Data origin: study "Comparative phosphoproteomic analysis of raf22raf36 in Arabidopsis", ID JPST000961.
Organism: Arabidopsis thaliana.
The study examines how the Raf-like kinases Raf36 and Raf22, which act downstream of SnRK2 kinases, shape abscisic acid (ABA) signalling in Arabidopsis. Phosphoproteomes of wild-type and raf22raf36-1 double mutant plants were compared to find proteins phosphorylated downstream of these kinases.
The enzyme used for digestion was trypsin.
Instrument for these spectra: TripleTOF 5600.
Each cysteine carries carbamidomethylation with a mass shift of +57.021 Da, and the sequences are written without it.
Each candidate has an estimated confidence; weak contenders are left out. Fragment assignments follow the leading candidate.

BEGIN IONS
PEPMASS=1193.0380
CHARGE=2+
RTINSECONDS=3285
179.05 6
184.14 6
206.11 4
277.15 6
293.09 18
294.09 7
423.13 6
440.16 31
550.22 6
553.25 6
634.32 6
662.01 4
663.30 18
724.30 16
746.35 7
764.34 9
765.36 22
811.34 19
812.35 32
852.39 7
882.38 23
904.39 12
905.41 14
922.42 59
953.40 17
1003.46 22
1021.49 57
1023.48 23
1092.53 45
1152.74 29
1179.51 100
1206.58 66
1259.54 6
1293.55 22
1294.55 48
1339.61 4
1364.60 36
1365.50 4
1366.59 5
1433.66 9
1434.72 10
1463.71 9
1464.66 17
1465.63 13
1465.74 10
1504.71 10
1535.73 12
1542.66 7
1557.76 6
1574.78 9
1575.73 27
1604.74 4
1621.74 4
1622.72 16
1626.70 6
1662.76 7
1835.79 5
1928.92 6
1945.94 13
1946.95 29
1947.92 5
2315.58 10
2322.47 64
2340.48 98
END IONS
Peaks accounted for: 179.05 = y1 +C; 293.09 = y2 +N; 440.16 = y3 +F; 553.25 = y4 +I; 724.30 = y6 +GN; 811.34 = y7 +S; 882.38 = y8 +A; 953.40 = y9 +A; 1179.51 = y11 +PE; 1293.55 = y12 +N; 1364.60 = y13 +A; 1621.74 = y16 +SAV; 550.22 = b5; 663.30 = b6 +L; 764.34 = b7 +T; 922.42 = b9 +SA; 1021.49 = b10 +V; 1092.53 = b11 +A; 1206.58 = b12 +N; 1945.94 = b20; 423.13 = y3-NH3; 746.35 = b7-H2O; 904.39 = b9-H2O; 1003.46 = b10-H2O; 1928.92 = b20-NH3; 1946.95 = b20 isotope
Sequences that fit:
1) DLSSM[+15.9949]LTSAVANPEAASGNIFNC (99%)
Calculated mass: 2384.0624 Da
Error: -0.4 ppm
Explained intensity: 53%
Bonds covered: 15 of 22
Taxon: Arabidopsis thaliana
Precursor neutral mass: 2384.061 Da
Peptide ends: one end was not made by the enzyme